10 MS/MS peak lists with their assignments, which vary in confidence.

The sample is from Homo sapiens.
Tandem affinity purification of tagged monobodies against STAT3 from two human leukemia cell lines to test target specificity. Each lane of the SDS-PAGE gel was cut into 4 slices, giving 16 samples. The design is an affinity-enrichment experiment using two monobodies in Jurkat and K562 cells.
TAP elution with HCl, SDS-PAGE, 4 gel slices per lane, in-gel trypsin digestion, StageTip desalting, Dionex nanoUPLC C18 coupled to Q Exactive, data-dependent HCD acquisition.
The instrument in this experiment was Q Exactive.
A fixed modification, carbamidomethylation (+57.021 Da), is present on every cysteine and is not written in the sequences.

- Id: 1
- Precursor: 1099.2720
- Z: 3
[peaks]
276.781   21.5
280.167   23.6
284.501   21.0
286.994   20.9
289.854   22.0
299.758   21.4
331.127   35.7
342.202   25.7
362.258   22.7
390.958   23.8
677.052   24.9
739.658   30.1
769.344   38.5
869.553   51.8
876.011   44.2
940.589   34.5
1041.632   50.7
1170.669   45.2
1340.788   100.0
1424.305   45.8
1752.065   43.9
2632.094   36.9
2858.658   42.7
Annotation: no ion series assigned
First choice: none found

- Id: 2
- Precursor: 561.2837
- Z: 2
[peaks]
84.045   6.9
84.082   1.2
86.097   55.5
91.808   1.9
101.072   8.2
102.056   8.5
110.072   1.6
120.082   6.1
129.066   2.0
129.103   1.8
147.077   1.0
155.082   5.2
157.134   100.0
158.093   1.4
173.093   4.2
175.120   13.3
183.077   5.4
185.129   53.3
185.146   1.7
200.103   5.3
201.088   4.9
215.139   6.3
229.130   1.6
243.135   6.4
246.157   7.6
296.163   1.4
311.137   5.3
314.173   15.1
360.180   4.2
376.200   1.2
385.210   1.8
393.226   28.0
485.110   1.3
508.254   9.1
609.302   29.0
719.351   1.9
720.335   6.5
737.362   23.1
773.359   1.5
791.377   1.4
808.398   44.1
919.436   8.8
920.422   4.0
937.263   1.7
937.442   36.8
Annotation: no ion series assigned
First choice: no confident match

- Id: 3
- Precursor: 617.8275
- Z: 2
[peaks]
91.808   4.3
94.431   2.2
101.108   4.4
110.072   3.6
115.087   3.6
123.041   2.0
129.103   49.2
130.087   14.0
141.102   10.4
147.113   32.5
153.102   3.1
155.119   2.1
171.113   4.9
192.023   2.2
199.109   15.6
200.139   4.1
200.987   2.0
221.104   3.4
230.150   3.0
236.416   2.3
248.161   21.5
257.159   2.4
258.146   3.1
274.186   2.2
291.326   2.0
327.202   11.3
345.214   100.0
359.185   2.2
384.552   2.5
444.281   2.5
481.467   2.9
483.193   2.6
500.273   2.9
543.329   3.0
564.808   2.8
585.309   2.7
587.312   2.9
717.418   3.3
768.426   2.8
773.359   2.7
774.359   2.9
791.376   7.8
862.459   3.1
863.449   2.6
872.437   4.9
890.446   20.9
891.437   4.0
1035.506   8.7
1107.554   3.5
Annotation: 345.214 [y3], 129.103 [y1-H2O], 147.113 [y1], 248.161 [y2], 890.446 [b8], 199.109 [internal PT], 130.087 [y1-NH3], 327.202 [y3-H2O], 791.376 [b7], 872.437 [b8-H2O], 171.113 [b1], 101.108 [K immonium], 891.437 [b8 iso1], 862.459 [a8], 258.146 [b2], 230.150 [a2], 773.359 [b7-H2O], 863.449 [a8 iso1], 444.281 [y4]
First choice: [Acetyl]-KSAFM[Oxidation]APVPTK 0.99
Modifications: acetylation on the N-terminus and oxidation on M5 | Residues the ladder does not order: A3-P7

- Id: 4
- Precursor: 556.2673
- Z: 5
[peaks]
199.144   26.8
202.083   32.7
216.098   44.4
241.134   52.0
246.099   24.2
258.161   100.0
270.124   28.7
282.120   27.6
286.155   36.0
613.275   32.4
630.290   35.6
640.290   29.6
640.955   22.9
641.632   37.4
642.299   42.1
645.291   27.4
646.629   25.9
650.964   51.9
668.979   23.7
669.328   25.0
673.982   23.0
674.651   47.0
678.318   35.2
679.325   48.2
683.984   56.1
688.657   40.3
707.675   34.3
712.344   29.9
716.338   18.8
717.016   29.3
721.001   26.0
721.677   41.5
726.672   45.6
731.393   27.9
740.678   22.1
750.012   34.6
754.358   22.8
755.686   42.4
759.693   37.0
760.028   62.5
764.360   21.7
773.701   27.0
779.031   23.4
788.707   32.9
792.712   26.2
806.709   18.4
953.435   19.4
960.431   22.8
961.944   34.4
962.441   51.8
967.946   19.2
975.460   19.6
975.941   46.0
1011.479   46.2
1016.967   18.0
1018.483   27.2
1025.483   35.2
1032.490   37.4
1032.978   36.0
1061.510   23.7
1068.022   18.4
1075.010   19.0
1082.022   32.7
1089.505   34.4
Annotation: no ion series assigned
First choice: unassigned

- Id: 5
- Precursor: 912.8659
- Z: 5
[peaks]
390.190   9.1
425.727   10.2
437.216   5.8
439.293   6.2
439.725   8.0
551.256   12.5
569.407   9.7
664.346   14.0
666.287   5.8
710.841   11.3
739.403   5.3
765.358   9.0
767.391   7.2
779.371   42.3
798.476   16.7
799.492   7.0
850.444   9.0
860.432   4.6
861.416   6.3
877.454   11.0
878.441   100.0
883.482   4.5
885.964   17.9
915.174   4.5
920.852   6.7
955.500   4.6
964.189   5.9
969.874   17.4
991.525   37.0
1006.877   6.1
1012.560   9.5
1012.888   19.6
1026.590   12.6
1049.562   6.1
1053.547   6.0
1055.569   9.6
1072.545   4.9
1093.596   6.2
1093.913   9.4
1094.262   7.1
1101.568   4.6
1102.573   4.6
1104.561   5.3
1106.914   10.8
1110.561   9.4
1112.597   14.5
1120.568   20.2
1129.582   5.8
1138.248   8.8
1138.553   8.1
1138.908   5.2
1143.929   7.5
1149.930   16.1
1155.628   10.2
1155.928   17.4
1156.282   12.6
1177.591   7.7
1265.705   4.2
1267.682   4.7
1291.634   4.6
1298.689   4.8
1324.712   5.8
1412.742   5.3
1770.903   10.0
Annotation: no ion series assigned
First choice: unknown

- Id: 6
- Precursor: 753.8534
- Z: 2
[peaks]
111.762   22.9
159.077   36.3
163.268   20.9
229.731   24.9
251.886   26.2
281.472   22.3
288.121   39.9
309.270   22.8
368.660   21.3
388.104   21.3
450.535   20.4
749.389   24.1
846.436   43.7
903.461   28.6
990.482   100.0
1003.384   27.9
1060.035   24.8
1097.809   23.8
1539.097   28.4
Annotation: no ion series assigned
First choice: unassigned

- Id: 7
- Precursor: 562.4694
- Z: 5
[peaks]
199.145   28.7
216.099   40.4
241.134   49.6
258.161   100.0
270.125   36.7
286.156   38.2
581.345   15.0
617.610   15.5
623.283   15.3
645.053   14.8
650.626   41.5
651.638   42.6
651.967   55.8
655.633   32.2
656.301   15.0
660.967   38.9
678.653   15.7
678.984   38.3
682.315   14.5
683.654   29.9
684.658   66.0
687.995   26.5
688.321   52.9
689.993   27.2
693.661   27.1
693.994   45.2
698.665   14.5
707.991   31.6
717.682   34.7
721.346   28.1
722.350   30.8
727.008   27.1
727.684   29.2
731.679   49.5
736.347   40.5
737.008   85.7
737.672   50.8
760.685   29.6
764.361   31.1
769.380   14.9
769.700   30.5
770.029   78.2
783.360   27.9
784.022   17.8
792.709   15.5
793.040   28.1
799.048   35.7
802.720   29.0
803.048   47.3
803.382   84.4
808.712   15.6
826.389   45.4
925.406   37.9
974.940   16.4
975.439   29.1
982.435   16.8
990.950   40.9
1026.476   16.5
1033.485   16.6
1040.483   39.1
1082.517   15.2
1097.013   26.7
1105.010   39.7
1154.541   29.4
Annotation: no ion series assigned
First choice: no reliable match

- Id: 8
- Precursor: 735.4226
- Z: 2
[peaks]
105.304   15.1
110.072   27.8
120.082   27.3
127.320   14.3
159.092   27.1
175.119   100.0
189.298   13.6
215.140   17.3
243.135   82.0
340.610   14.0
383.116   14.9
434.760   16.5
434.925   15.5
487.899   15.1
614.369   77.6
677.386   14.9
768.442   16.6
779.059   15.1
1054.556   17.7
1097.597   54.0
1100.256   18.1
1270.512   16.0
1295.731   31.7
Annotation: no ion series assigned
First choice: none found

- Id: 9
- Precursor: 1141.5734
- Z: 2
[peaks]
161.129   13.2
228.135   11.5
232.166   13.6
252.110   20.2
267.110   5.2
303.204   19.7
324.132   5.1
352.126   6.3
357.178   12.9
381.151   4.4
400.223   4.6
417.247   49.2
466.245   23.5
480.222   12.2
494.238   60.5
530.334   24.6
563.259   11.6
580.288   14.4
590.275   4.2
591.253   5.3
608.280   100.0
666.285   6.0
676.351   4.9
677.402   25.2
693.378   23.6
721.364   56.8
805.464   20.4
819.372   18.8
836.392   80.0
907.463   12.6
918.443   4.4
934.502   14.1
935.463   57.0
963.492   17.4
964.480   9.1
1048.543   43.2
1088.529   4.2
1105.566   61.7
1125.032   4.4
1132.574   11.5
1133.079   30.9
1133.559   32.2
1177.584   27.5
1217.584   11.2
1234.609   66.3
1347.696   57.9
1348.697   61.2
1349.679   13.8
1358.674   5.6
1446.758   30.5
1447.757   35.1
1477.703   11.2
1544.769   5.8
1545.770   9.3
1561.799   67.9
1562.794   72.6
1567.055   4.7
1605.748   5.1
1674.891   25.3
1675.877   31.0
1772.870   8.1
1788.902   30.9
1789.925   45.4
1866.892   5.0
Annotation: no ion series assigned
First choice: not identified

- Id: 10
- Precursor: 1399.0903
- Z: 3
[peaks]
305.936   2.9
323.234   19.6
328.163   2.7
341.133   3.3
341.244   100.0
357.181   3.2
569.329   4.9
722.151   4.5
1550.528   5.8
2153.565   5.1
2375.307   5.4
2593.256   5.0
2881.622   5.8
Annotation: no ion series assigned
First choice: unknown